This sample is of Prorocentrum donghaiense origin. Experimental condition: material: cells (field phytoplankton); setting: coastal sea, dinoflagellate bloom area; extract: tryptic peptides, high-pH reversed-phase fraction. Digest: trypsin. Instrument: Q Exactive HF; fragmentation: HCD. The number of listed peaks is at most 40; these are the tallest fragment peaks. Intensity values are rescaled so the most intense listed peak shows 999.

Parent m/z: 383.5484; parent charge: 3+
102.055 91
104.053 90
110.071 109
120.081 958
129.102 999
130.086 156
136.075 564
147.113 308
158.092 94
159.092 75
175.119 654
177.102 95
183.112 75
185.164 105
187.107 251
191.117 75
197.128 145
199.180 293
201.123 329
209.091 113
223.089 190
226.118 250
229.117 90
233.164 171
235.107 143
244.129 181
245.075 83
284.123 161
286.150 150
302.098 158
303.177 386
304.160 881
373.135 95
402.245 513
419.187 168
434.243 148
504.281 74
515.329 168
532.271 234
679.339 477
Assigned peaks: 175.119 [y1 +R]; 304.160 [y2 +E]; 419.187 [y3 +D]; 532.271 [y4 +I]; 679.339 [y5 +F]; 158.092 [y1-17]; 286.150 [y2-18]; 199.180 [a2]; 504.281 [internal LDKF]; 102.055 [E immonium]; 120.081 [F immonium]
Match: LLDKFIDER (confidence 99%)
PTMs: none | Formula: C52H85N13O16 | Monoisotopic mass: 1147.6237 Da | Precursor mass error: -0.3 ppm | Intensity explained: 40% | Backbone bonds with an ion: 5 of 8 | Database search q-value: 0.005 | Precursor neutral mass: 1147.623 Da